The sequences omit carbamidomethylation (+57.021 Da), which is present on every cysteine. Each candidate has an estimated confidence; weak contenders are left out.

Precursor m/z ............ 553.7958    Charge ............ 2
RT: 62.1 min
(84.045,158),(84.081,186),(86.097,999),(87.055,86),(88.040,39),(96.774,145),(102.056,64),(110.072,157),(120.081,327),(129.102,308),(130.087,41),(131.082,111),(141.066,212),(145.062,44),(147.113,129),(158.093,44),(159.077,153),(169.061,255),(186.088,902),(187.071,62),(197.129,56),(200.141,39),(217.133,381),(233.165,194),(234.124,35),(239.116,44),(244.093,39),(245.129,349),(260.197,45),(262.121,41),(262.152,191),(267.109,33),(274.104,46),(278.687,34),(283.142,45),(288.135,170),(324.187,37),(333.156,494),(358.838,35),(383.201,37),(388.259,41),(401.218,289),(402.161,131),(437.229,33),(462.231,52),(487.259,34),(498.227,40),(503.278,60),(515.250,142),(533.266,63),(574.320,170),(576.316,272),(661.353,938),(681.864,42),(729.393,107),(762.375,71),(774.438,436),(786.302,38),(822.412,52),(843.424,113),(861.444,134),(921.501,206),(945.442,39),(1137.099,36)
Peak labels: y1 147.113; y2 260.197; y3 388.259; y4 503.278; y5 574.320; y6 661.353; y7 774.438; y8 921.501; b2 186.088; b3 333.156; y1-H2O 129.102; y1-NH3 130.087; b2-NH3 169.061; a2 158.093; int(SA-CO) 131.082; int(SA-H2O) 141.066; int(SA) 159.077; int(AD) 187.071; int(NF-CO) 234.124; int(DQ) 244.093; int(NF) 262.121; int(SAD) 274.104; int(SADQ) 402.161; imm. Q-NH3 84.045; imm. K-NH3 84.081; imm. L/I 86.097; imm. N 87.055; imm. D 88.040; imm. F 120.081
Best candidate: ANFISADQIK
Match confidence: firm
PTMs: none
Elemental formula: C49H79N13O16
Species: Bacillus subtilis
Order taken from the database: A1-N2

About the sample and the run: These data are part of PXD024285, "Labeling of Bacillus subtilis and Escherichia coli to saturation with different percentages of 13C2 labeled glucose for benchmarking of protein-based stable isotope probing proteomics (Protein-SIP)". Species in the dataset: Escherichia coli and Bacillus subtilis subsp. subtilis 6051-HGW. Protein cleavage by trypsin. Spectra were acquired by HCD fragmentation; the instrument was Q Exactive Plus.